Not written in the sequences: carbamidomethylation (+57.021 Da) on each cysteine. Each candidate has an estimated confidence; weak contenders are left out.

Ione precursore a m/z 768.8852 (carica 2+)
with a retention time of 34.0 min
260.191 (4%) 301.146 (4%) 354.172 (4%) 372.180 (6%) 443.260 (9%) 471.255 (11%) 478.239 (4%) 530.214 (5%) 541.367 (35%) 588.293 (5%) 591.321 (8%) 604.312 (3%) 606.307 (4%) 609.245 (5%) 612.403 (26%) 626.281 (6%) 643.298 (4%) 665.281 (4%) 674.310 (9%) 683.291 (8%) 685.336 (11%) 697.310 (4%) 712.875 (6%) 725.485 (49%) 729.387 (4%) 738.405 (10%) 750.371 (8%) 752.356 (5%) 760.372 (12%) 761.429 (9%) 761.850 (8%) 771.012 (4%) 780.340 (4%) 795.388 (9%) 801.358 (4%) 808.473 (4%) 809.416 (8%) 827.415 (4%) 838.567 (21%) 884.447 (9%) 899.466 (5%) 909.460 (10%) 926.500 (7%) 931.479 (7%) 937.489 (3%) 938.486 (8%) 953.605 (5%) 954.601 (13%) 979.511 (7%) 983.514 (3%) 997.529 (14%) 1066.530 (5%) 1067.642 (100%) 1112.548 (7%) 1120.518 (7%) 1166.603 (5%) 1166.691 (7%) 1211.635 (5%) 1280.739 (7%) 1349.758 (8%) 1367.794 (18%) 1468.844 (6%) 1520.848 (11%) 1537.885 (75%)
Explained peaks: 606.307 [y10^2+]; 674.310 [y5]; 750.371 [b7]; 760.372 [prec-17^2+]; 884.447 [y7]; 983.514 [y8]; 1112.548 [y9]; 1211.635 [y10]
Proposed peptide: NPNVEVPLPWDEK (confidence 0.90)
Modified residues: none
Calculated monoisotopic mass: 1535.7620 Da
Mass error: -4.0 ppm
Explained intensity: 8%
Backbone bonds with an ion: 6 of 12
Stretches of unproven order: N1-N3, P9-K13
Another precursor seems to contribute: AVSNVNDIIAPALIK (2+, m/z 769.45): 471.255 [b5]; 541.367 [y5]; 612.403 [y6]; 725.485 [y7]; 838.567 [y8]; 997.529 [b10]; 1067.642 [y10]

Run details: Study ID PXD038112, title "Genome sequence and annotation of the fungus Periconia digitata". Sample source (organism): Periconia digitata. Experimental condition: strain: Y3 (CNCM I-4278); material: mycelium. Enzyme: trypsin. MS/MS acquired on timsTOF Pro.